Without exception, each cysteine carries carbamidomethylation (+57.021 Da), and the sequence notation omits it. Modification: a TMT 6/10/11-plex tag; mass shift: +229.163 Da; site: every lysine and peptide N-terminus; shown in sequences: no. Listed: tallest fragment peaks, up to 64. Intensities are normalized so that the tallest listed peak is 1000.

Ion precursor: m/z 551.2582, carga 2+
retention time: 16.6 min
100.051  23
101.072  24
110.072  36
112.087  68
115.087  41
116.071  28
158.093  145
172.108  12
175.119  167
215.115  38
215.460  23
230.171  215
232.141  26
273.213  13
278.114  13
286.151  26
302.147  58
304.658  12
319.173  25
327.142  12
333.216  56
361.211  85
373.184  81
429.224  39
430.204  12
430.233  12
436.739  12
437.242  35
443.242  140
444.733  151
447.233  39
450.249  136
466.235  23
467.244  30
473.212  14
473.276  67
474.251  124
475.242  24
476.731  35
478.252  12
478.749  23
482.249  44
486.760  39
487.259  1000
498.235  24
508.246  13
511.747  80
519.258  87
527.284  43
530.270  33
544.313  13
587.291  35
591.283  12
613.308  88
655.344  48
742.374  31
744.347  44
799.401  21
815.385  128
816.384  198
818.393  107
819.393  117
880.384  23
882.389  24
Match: MM(ox)M(ox)QSGR (95%)
Elemental formula: C39[13C]4H77N12[15N]O14S3 | Calculated monoisotopic mass: 1100.4980 Da | Matched intensity: 26% | Cleavages seen: 6 of 6 | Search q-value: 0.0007
Annotated peaks:
175.119 y1
232.141 y2
319.173 y3
447.233 y4
361.211 b1
508.246 b2
158.093 y1-NH3
215.115 y2-NH3
302.147 y3-NH3
429.224 y4-H2O
430.204 y4-NH3
530.270 y5-CH4SO
591.283 b3-CH4SO
333.216 a1
519.258 parent-CH4SO²⁺
101.072 imm. Q
112.087 imm. R-NH3
230.171 cleaved tag

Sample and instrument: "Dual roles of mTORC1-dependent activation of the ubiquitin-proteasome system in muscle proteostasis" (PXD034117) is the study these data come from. Sampled organism(s): Mus musculus. Experimental condition: material: skeletal muscle. Proteins were proteolysed with trypsin. Data acquired on Q Exactive HF.